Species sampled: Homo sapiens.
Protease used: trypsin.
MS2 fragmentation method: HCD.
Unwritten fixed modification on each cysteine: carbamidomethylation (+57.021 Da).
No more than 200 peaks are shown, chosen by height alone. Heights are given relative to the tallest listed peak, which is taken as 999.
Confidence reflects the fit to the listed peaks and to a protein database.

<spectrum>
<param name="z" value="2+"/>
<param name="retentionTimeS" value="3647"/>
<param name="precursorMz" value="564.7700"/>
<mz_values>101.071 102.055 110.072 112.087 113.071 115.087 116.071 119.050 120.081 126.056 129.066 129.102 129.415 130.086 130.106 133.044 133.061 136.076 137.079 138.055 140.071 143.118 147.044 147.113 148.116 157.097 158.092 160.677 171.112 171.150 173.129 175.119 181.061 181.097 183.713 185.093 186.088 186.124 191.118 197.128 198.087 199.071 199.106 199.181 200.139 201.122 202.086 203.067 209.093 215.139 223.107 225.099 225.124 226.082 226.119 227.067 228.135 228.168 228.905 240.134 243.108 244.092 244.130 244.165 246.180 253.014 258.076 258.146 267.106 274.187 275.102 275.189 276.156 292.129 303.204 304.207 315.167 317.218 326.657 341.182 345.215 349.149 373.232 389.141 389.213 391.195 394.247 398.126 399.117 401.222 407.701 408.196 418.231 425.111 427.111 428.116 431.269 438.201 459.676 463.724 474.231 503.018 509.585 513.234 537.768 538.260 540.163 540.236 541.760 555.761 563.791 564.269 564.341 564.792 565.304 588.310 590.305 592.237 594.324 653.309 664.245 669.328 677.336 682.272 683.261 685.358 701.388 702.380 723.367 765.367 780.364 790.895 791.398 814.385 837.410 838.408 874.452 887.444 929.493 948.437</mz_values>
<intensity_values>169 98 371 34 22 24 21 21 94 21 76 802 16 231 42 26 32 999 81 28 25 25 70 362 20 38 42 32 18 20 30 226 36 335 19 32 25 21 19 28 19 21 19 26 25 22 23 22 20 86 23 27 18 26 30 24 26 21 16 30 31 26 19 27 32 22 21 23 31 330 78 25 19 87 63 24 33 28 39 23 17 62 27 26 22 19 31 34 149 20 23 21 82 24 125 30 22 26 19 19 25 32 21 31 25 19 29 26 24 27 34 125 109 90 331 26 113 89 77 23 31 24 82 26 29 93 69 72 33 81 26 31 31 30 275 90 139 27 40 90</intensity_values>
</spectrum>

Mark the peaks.
147.11 (y1); 246.18 (y2); 317.22 (y3); 594.32 (y5); 723.37 (y6); 837.41 (y7); 292.13 (b2); 129.10 (y1-H2O); 130.09 (y1-NH3); 948.44 (y8-NH3); 474.23 (y8-H2O++); 275.10 (b2-NH3); 389.14 (b3-NH3); 555.76 (prec-H2O++); 349.15 (internal-YNA); 101.07 (imm(Q)); 102.06 (imm(E)); 136.08 (imm(Y)); 130.11 (y1-H2O 13C); 137.08 (imm(Y) 13C); 148.12 (y1 13C); 838.41 (y7 13C)

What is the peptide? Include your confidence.
YQNEYNAVK (99%)

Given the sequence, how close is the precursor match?
Compared with the calculated m/z (564.7696), the error amounts to +0.6 ppm.